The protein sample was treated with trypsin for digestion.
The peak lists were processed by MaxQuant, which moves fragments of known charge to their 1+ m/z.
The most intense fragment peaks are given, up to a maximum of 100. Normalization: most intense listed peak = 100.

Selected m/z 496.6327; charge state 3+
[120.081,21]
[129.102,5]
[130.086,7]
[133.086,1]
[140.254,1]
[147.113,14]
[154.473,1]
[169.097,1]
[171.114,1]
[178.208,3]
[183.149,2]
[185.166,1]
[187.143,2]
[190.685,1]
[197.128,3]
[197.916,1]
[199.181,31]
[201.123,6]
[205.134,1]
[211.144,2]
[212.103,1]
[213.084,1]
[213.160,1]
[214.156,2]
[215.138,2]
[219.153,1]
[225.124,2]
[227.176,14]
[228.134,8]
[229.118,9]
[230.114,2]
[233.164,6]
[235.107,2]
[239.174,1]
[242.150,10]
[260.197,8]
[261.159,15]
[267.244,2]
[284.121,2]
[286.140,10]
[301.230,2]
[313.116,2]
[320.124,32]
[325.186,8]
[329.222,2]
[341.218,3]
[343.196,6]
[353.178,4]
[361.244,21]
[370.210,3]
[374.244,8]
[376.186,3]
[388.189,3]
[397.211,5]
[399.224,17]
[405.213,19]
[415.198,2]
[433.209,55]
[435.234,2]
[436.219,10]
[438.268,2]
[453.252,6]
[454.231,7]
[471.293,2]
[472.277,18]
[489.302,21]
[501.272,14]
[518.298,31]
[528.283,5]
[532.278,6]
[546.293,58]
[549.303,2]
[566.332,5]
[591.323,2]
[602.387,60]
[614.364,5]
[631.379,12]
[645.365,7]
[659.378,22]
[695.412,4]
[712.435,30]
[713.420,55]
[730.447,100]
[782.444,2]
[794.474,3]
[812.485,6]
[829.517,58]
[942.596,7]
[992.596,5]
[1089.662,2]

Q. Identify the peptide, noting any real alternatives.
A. IIGDFLVQLQTIK
P(correct): 0.99

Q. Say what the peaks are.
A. 120.08 -> imm. F, 129.10 -> y1-H2O, 130.09 -> y1-NH3, 147.11 -> y1, 171.11 -> internal IG, 185.17 -> internal LV-CO, 187.14 -> internal TI-CO, 197.13 -> internal TI-H2O, 199.18 -> a2, 212.10 -> internal QT-H2O, 213.16 -> internal LV, 214.16 -> internal QL-CO, 215.14 -> internal TI, 227.18 -> b2, 228.13 -> internal VQ, 230.11 -> internal QT, 233.16 -> internal FL-CO, 242.15 -> internal QL, 260.20 -> y2, 261.16 -> internal FL, 286.14 -> internal IGD, 320.12 -> internal GDF, 325.19 -> internal LQT-H2O, 341.22 -> internal LVQ, 343.20 -> internal LQT, 361.24 -> y3, 370.21 -> internal QLQ, 376.19 -> internal DFL, 399.22 -> b4, 433.21 -> internal IGDF, 471.29 -> y4-H2O, 472.28 -> y4-NH3, 489.30 -> y4, 518.30 -> a5, 528.28 -> b5-H2O, 546.29 -> b5, 602.39 -> y5, 631.38 -> a6, 659.38 -> b6, 712.44 -> y6-H2O, 713.42 -> y6-NH3, 730.45 -> y6, 812.49 -> y7-NH3, 829.52 -> y7, 942.60 -> y8, 1089.66 -> y9

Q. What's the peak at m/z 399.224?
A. Assignment for m/z 399.224: b4, i.e. the first 4 residues (IIGD), charge 1+.

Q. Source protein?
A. Dipeptidyl peptidase 3 (LOC113495042, A0A7E5VMK3, Trichoplusia ni), residues 655 to 667.

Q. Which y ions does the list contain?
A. y1, y2, y3, y4, y5, y6, y7, y8 and y9.